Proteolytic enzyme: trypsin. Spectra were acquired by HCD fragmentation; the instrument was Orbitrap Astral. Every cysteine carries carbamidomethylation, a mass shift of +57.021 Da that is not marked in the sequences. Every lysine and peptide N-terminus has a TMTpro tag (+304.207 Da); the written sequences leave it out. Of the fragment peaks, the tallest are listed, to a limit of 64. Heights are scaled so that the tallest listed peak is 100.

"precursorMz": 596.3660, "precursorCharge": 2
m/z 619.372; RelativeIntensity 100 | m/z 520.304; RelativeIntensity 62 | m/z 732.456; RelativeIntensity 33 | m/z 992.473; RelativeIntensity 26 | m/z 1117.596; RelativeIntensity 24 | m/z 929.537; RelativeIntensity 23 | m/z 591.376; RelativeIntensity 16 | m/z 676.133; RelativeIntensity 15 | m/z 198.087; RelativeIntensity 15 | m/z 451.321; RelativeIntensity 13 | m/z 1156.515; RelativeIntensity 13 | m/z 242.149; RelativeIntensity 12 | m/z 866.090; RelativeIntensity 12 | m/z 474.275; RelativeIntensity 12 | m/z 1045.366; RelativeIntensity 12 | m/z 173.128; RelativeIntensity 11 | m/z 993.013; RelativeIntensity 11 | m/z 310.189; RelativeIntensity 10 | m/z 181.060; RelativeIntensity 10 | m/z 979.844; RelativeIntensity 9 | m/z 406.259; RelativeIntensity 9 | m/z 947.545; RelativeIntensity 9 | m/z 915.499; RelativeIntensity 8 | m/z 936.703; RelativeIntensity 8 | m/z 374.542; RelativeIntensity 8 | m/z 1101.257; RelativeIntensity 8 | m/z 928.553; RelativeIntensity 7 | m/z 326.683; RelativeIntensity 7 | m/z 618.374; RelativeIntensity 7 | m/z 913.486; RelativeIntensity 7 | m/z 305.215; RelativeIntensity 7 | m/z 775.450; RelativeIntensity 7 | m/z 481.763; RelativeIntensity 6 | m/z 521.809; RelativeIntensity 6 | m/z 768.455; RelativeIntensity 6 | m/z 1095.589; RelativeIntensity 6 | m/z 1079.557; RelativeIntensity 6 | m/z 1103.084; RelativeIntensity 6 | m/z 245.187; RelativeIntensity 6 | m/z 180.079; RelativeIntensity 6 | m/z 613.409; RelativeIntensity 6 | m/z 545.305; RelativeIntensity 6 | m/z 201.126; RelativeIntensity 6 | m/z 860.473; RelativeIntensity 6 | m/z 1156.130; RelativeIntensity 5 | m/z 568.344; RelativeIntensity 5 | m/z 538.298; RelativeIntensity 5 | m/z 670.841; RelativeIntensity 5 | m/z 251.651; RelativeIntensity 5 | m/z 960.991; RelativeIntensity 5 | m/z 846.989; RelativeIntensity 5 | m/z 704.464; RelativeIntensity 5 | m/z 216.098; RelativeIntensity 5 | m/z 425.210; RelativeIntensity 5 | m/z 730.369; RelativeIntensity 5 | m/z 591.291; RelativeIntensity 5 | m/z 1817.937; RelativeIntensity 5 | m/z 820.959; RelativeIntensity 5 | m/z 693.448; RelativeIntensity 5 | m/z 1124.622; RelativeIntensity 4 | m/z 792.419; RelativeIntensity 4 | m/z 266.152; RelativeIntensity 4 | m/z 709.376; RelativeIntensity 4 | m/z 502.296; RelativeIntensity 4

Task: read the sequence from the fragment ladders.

The neutral mass calculated from the precursor m/z 596.3660 and charge 2+ is 1190.717 Da.

Starting from a proton (1.007), the b series reads from the N-terminus:
b1 406.259: +405.252 = T with the terminal +304.21
b2 520.304: +114.045 = N
b3 619.372: +99.068 = V
b4 732.456: +113.084 = L/I
b6 947.545: +215.089 = possibly N + T, or Q + S (order not shown)
MH+ - H2O - last b ion: 226.17 = maybe L/I + L/I

What the steps support is TNVL(215.089 Da)(226.17 Da); they leave the rest open. Leu and Ile weigh the same, so both are written L.

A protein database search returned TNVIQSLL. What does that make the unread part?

215.089: QS, 215.091 by calculation
226.17: LL, 226.168 by calculation
Calculated mass 1190.720 Da; observed 1190.717 Da.

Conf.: good, 95%
Peak identities:
y2	245.187
tag ion	305.215
b1	406.259
b2-H2O	502.296
b2	520.304
a3	591.376
b3	619.372
a4	704.464
b4	732.456
y7-H2O	768.455
b6-H2O	929.537
b6	947.545